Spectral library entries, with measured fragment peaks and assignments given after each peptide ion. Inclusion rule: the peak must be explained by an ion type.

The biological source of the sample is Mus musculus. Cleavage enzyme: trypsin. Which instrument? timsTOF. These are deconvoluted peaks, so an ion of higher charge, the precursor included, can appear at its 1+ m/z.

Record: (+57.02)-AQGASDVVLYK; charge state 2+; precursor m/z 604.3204
129.102 / 100 = y1-H2O
130.086 / 16 = y1-NH3
136.076 / 64 = immonium Y
147.113 / 31 = y1
257.124 / 27 = b2
310.177 / 19 = y2
423.260 / 19 = y3
823.458 / 10 = y7
951.515 / 69 = y9
1062.542 / 13 = y10-NH3
1079.577 / 9 = y10
Probability: 0.85

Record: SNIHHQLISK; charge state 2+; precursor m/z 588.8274
84.045 / 11 = immonium Q-NH3
84.081 / 39 = immonium K-NH3
86.097 / 51 = immonium L/I
87.056 / 9 = immonium N
101.071 / 17 = immonium Q
101.108 / 6 = immonium K
110.072 / 58 = immonium H
129.103 / 100 = y1-H2O
130.087 / 21 = y1-NH3
147.113 / 41 = y1
183.113 / 18 = int. IS-H2O
201.124 / 6 = int. IS
202.082 / 48 = b2
216.135 / 12 = y2-H2O
234.145 / 64 = y2
242.149 / 4 = int. QL
266.125 / 7 = int. HQ
275.126 / 3 = int. HH
315.164 / 3 = b3
347.230 / 12 = y3
424.231 / 9 = a4
452.225 / 10 = b4
460.312 / 6 = y4
488.289 / 3 = y8²⁺
492.293 / 6 = int. HQLI
717.340 / 31 = b6
725.434 / 27 = y6
802.430 / 15 = a7
830.426 / 46 = b7
862.491 / 37 = y7
943.509 / 19 = b8
Probability: 0.99